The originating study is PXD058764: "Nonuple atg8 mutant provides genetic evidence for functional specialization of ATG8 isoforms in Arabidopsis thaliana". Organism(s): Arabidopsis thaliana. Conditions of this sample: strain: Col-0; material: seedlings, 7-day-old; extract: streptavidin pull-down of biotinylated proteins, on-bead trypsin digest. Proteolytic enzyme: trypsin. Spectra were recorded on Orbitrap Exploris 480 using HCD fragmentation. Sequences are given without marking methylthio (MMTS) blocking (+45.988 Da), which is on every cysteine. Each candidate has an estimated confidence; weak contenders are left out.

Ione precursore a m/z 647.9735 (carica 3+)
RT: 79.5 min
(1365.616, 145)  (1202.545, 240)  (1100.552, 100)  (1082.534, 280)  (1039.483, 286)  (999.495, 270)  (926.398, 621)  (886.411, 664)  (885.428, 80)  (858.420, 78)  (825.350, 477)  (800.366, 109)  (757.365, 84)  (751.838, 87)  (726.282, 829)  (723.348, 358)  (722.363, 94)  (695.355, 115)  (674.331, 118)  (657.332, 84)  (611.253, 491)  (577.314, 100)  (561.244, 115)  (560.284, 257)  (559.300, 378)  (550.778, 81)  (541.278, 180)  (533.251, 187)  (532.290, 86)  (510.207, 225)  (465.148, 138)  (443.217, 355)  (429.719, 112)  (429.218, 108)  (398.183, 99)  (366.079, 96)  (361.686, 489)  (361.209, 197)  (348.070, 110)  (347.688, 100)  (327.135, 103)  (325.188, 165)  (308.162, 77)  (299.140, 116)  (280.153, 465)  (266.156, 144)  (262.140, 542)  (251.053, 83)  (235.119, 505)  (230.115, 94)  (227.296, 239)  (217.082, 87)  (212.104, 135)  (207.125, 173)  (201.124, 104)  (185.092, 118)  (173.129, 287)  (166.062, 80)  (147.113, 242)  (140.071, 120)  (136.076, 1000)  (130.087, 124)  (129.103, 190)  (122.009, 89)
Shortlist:
1. QTIPHYYLTVDTCVDK: firm
Elemental formula: C86H132N20O27S2
Theoretical neutral mass: 1940.9012 Da
Matched intensity: 85%
Cleavages seen: 14 of 15
Observed mass: 1940.899 Da
What each peak is:
(1365.616, 145)[y11]  (1202.545, 240)[y10]  (1100.552, 100)[b9-NH3]  (1082.534, 280)[?]  (1039.483, 286)[y9]  (999.495, 270)[b8-NH3]  (926.398, 621)[y8]  (886.411, 664)[b7-NH3]  (885.428, 80)[b7-H2O]  (858.420, 78)[?]  (825.350, 477)[y7]  (800.366, 109)[y13 2+]  (757.365, 84)[?]  (751.838, 87)[y12 2+]  (726.282, 829)[y6]  (723.348, 358)[b6-NH3]  (722.363, 94)[b6-H2O]  (695.355, 115)[?]  (674.331, 118)[internal-PHYYL]  (657.332, 84)[b11-H2O 2+]  (611.253, 491)[y5]  (577.314, 100)[b5]  (561.244, 115)[internal-PHYY]  (560.284, 257)[b5-NH3]  (559.300, 378)[b5-H2O]  (550.778, 81)[b9-NH3 2+]  (541.278, 180)[?]  (533.251, 187)[?]  (532.290, 86)[?]  (510.207, 225)[y4]  (465.148, 138)[internal-VDTC]  (443.217, 355)[b7-H2O 2+]  (429.719, 112)[?]  (429.218, 108)[?]  (398.183, 99)[internal-PHY]  (366.079, 96)[internal-DTC]  (361.686, 489)[b6-H2O 2+]  (361.209, 197)[y3]  (348.070, 110)[internal-DTC-H2O]  (347.688, 100)[?]  (327.135, 103)[internal-YY]  (325.188, 165)[b3-H2O]  (308.162, 77)[?]  (299.140, 116)[internal-YY-CO]  (280.153, 465)[b5-H2O 2+]  (266.156, 144)[?]  (262.140, 542)[y2]  (251.053, 83)[internal-TC]  (235.119, 505)[internal-PH]  (230.115, 94)[b2]  (227.296, 239)[?]  (217.082, 87)[internal-DT]  (212.104, 135)[b2-H2O]  (207.125, 173)[internal-PH-CO]  (201.124, 104)[internal-TV]  (185.092, 118)[?]  (173.129, 287)[internal-TV-CO]  (166.062, 80)[?]  (147.113, 242)[y1]  (140.071, 120)[?]  (136.076, 1000)[imm Y]  (130.087, 124)[y1-NH3]  (129.103, 190)[y1-H2O]  (122.009, 89)[?]